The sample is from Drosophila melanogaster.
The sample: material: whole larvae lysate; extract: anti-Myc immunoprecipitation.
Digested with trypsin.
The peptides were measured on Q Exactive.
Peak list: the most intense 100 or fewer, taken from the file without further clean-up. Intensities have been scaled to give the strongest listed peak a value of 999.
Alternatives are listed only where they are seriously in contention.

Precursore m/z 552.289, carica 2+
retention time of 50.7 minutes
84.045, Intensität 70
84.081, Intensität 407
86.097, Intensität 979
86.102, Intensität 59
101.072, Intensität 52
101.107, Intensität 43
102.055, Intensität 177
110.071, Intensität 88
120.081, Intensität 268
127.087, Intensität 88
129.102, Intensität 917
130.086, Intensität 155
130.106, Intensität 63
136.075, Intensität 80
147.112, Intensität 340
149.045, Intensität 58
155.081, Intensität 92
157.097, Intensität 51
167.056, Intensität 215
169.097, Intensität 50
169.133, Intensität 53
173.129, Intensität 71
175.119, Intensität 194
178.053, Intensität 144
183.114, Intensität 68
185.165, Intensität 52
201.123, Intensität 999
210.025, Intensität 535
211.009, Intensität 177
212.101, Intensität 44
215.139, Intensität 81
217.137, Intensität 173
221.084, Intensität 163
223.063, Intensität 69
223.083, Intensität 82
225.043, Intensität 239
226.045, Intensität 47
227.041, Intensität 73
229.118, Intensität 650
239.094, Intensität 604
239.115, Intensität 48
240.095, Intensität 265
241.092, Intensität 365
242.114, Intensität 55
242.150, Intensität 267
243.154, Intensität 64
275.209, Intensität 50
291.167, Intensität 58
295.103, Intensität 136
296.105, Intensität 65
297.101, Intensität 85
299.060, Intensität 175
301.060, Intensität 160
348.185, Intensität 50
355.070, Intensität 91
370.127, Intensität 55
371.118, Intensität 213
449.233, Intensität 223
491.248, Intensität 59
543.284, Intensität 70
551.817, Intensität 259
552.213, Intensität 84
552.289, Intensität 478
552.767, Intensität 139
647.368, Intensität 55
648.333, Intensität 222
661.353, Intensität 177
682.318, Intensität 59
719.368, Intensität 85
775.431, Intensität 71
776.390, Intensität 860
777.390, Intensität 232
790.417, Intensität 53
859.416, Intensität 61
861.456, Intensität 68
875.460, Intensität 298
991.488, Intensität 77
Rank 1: DLVGAAQTGSGK
How sure: 99%
Mods: none | Elemental formula: C45H78N14O18 | Calculated mass: 1102.5619 Da | Source protein: Probable ATP-dependent RNA helicase pitchoune (pit, Q9VD51) | Residues: 226-237 | Neutral mass: 1102.563 Da | Stretches of unproven order: D1-L2, A6-Q7, S10-G11
Identified fragments:
147.112 y1
291.167 y3
348.185 y4
449.233 y5
648.333 y7
719.368 y8
776.390 y9
875.460 y10
229.118 b2
129.102 y1-H2O
130.086 y1-NH3
201.123 a2
543.284 parent-H2O++
552.289 parent++
84.045 Imm-Q-NH3
84.081 Imm-K-NH3
86.097 Imm-L/I
101.072 Imm-Q
101.107 Imm-K
130.106 y1-H2O isotope
777.390 y9 isotope